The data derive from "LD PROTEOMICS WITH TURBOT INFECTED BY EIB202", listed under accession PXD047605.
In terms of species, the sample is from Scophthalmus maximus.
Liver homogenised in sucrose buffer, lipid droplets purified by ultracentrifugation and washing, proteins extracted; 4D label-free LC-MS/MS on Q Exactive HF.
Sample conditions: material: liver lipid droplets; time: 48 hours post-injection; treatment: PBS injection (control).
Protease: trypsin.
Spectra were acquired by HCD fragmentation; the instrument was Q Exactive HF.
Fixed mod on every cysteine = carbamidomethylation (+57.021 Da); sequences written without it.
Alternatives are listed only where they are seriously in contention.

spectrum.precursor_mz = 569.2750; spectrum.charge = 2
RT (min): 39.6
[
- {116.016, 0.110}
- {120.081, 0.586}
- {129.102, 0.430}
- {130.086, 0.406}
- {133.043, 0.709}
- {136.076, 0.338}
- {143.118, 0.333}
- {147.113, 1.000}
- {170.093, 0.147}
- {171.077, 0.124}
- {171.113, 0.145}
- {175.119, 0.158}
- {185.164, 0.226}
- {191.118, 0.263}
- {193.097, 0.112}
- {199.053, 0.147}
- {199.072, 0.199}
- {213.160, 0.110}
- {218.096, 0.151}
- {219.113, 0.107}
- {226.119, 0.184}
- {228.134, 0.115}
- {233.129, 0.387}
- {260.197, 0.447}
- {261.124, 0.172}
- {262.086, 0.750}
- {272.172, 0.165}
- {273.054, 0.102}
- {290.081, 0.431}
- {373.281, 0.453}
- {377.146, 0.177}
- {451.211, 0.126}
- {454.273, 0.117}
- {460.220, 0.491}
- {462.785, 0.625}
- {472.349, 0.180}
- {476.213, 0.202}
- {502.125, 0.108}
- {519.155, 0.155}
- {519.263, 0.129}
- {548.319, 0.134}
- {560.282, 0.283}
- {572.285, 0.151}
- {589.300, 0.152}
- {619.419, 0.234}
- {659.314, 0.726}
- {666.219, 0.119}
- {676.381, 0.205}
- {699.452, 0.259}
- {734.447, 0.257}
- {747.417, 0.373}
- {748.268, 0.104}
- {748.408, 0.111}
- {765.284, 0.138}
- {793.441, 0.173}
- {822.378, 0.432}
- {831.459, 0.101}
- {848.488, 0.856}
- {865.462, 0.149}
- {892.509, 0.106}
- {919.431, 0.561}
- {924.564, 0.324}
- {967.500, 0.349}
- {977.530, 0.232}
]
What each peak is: 175.119 is y1+, 572.285 is y4+, 659.314 is y5+, 822.378 is y6+, 919.431 is y7+, 460.220 is y7++, 219.113 is b2+, 451.211 is y7-H2O++, 191.118 is a2+, 120.081 is imm. F, 136.076 is imm. Y
Ranking: {"FAPYSYFSR": "99%"}
Modified residues: none | Chemical formula: C56H72N12O14 | Error: +5.6 ppm | Backbone bonds with an ion: 5 of 8 | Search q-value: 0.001 | Order taken from the database: F1-A2, Y6-S8
Probable second peptide in the scan: GLGYAQYLPR, charge 2, m/z 569.31; its peaks: 171.113 is b2+, 228.134 is b3+, 272.172 is y2+, 548.319 is y4+, 676.381 is y5+, 747.417 is y6+, 967.500 is y8+